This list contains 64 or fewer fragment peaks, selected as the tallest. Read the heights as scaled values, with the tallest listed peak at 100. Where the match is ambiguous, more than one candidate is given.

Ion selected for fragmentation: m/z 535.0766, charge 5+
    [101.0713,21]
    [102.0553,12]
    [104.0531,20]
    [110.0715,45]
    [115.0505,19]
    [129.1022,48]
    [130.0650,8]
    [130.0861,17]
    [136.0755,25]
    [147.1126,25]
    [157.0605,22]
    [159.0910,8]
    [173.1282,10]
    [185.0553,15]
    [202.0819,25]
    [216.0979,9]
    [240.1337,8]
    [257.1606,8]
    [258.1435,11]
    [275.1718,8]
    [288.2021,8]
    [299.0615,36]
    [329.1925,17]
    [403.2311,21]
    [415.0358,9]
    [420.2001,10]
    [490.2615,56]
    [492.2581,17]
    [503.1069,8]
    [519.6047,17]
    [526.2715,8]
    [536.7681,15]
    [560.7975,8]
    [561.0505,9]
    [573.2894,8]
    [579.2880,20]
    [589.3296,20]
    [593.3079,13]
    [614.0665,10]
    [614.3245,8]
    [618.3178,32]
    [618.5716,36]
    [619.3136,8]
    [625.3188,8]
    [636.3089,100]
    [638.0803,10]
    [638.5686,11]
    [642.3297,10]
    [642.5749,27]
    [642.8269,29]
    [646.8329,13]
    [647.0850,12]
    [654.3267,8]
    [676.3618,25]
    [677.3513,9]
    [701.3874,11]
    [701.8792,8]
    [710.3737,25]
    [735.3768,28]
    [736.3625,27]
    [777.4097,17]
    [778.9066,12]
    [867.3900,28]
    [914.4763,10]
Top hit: SNTEERLWVHGLSKEQTSVSGAQK (confidence 0.90)
Chemical formula: C113H183N35O40
Calculated mass: 2670.3362 Da
Precursor mass error: +3.9 ppm
Bonds covered: 11 of 23
Assignments: 147.1126 [y1 +K]; 275.1718 [y2 +Q]; 403.2311 [y4 +GA]; 490.2615 [y5 +S]; 589.3296 [y6 +V]; 676.3618 [y7 +S]; 777.4097 [y8 +T]; 625.3188 [y12(2+)]; 710.3737 [y14(2+) +GL]; 778.9066 [y15(2+) +H]; 519.6047 [y15(3+)]; 202.0819 [b2 +SN]; 129.1022 [y1-H2O]; 130.0861 [y1-NH3]; 257.1606 [y2-H2O]; 258.1435 [y2-NH3]; 573.2894 [y11-NH3(2+)]; 185.0553 [b2-NH3]; 216.0979 [int. SGA]; 101.0713 [immonium Q]; 102.0553 [immonium E]; 110.0715 [immonium H]; 159.0910 [immonium W]

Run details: Sample species: Homo sapiens. The experiment used HCD for fragmentation.